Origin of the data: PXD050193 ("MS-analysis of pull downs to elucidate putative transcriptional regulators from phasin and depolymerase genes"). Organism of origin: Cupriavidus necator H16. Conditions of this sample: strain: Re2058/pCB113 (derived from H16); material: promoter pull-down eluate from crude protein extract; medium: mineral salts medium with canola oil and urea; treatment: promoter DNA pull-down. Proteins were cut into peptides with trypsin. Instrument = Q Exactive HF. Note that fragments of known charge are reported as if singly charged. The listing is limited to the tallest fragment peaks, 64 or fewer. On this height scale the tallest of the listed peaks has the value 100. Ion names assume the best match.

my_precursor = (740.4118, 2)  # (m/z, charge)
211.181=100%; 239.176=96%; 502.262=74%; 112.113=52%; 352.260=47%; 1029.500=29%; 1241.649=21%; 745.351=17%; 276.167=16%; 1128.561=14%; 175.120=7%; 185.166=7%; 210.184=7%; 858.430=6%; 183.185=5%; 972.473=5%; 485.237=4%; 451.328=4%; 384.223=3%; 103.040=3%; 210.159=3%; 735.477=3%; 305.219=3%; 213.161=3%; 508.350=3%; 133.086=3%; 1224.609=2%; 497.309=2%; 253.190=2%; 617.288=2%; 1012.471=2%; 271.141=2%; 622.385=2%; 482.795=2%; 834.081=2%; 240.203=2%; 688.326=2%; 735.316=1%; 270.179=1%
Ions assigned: y1 +R 175.120, y2 +T 276.167, y4 +PE 502.262, y5 +D 617.288, y6 +A 688.326, y7 +G 745.351, y8 +L 858.430, y9 +N 972.473, y10 +G 1029.500, y11 +V 1128.561, y12 +L 1241.649, b2 +(+26)-VI 239.176, b3 +L 352.260, b4 +V 451.328, b5 +G 508.350, b7 +NL 735.477, y4-NH3 485.237, y10-NH3 1012.471, a2 211.181, internal LV-CO 185.166, internal LV 213.161, internal LVG 270.179, internal VGN 271.141, internal LVGN 384.223
Call: (+26)-VILVGNLGADPETR (confidence 85%)
Mods: an acetaldehyde adduct on the N-terminus
Monoisotopic mass: 1478.8093 Da
Mass error: -0.2 ppm
Matched intensity: 84%
Backbone bonds with an ion: 11 of 13
Precursor neutral mass: 1478.809 Da